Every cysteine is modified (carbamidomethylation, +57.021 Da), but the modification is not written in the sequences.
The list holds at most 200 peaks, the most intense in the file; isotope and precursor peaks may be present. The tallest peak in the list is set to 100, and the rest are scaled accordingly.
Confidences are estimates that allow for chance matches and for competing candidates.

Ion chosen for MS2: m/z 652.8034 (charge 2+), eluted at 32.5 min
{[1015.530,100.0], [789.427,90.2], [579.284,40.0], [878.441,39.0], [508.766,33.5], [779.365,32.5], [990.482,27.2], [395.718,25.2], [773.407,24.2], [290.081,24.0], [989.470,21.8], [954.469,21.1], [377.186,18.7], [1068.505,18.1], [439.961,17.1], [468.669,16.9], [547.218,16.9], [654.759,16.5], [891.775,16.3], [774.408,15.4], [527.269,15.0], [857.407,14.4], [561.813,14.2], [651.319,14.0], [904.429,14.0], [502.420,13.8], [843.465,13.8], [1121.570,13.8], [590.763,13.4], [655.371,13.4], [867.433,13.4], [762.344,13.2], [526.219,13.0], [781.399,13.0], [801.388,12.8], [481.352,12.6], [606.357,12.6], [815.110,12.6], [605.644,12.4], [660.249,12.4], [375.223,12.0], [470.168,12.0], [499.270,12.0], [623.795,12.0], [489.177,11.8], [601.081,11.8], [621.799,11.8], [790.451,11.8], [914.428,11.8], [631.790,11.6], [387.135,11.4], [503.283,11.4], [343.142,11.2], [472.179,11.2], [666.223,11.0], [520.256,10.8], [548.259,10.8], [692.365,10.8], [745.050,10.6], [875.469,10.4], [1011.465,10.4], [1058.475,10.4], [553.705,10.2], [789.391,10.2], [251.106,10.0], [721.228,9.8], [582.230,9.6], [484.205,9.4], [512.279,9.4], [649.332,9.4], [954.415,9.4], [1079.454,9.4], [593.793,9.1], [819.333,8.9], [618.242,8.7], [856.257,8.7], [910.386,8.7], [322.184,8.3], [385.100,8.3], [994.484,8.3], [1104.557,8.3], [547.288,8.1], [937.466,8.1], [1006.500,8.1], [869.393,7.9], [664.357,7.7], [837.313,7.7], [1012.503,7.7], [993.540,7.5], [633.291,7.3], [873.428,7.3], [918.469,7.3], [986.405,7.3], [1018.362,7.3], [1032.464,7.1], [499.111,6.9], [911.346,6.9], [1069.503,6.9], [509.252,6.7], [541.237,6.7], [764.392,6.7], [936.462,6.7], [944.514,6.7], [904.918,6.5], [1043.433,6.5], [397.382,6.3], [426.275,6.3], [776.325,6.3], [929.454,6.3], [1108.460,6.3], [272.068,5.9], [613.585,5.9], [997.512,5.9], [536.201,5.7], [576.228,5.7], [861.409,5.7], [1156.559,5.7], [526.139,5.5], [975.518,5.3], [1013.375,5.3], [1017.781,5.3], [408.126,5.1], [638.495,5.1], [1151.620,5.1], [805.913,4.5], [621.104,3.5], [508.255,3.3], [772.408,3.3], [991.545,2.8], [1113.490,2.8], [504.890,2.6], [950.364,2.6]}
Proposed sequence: ECPEPLAGEFR (confidence 0.99)
Calculated mass: 1303.5867 Da | Error: +4.3 ppm | Intensity explained: 19% | Cleavages seen: 7 of 10 | Source protein: TadB-related pilus assembly protein CpaG (cpaG, A0A0H3CC65) | Residues: 181-191 | Taxon: Caulobacter vibrioides | Measured neutral mass: 1303.592 Da
Explained peaks:
b2-H2O 272.068
b2 290.081
y2 322.184
b3 387.135
y4 508.255
y5 579.284
y6 692.365
y7-NH3 772.408
y7 789.427
y8 918.469
y9-H2O 997.512
y9 1015.530

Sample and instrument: Taxonomy: Caulobacter vibrioides NA1000. Washed cell pellets lysed by pressure disruption with 0.01% SDS; FASP with DTT/iodoacetamide and overnight trypsin digestion; nanoElute C18 25 cm nano-LC coupled to timsTOF Pro, DDA-PASEF, Mascot search. The peptides come from proteins digested with trypsin. MS used: timsTOF Pro.